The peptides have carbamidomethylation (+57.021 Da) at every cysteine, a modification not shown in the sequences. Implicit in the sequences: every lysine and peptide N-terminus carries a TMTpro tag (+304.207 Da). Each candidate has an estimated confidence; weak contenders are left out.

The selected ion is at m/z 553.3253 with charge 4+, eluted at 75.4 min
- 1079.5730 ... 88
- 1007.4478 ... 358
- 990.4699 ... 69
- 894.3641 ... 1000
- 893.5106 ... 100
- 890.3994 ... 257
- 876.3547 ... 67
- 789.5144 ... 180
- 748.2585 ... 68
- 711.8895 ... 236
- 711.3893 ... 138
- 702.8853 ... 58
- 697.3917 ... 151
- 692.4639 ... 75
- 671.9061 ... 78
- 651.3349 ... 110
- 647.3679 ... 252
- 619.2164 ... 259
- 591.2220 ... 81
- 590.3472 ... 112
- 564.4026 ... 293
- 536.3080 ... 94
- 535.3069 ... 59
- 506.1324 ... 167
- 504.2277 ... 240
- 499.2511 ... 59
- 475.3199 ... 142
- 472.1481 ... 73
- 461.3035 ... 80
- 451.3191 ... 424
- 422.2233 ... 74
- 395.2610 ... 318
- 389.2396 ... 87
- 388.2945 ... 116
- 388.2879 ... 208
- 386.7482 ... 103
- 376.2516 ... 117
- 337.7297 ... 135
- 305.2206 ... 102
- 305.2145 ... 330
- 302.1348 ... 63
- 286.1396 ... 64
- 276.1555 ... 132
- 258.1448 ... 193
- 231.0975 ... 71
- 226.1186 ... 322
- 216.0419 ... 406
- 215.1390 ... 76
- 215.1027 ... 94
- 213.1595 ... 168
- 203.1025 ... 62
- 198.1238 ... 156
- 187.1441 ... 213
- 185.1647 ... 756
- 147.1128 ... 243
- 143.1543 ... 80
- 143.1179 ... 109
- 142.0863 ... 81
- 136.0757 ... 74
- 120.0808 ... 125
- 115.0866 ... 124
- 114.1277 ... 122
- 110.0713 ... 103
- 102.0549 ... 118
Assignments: 136.0757 imm(Y); 216.0419 imm(Y(ph)); 305.2145 cleaved tag; 376.2516 b1; 386.7482 y4-NH3++; 395.2610 y4++; 451.3191 y1; 475.3199 b2; 564.4026 y2; 590.3472 b3; 647.3679 b4; 692.4639 y3; 711.3893 b7++; 711.8895 b7++ isotope; 789.5144 y4; 890.3994 b5
Best candidate: AVDGY[+79.9663]VKPQIK (confidence 99%)
Modifications: phosphorylation on Y5
Theoretical neutral mass: 2209.2693 Da
Precursor mass error: +1.2 ppm
Matched intensity: 32%
Bond coverage: 9 of 10

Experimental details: Sample organism: Homo sapiens. The proteins underwent trypsin digestion. Spectra were recorded on Orbitrap Exploris 480 using HCD fragmentation.